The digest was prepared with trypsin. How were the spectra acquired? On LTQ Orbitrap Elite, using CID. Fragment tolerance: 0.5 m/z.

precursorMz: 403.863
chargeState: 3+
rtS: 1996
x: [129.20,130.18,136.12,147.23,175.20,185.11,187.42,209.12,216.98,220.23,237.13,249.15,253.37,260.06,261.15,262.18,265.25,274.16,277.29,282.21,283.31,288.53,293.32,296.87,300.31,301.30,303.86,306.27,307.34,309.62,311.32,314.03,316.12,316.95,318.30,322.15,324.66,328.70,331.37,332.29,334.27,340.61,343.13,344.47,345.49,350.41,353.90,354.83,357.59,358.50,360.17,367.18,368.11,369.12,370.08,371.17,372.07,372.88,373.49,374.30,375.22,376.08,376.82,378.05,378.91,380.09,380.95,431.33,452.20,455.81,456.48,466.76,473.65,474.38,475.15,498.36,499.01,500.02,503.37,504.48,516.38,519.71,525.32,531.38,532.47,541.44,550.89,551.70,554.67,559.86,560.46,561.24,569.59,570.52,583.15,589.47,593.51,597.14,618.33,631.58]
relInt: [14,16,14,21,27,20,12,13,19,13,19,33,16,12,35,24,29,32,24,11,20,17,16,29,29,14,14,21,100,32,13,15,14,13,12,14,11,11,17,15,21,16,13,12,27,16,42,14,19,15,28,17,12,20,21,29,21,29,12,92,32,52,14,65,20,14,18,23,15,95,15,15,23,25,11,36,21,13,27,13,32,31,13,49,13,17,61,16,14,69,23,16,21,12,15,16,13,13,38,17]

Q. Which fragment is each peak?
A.
136.12 imm(Y)
147.23 y1
261.15 y2
296.87 b4++
309.62 y5++
374.30 y3
375.22 y3 isotope
455.81 y7++
503.37 y4
519.71 y8++
618.33 y5

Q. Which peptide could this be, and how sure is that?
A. [+57.0215]-NKYEDEINK
Probability correct: 85%
Runners-up: something unlisted, probability 15%

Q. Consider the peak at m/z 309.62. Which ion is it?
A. The signal at m/z 309.62 is annotated y5++: the last 5 residues (DEINK), charge 2+.

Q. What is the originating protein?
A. Keratin, type II cytoskeletal 79 (KRT79, Q5XKE5), residues 232 to 240 (shared; other genes: 6).

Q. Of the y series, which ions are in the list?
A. y1, y2, y3, y4, y5, y7 and y8.

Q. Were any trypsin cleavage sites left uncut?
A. Missed cleavage count: 1; located after K2.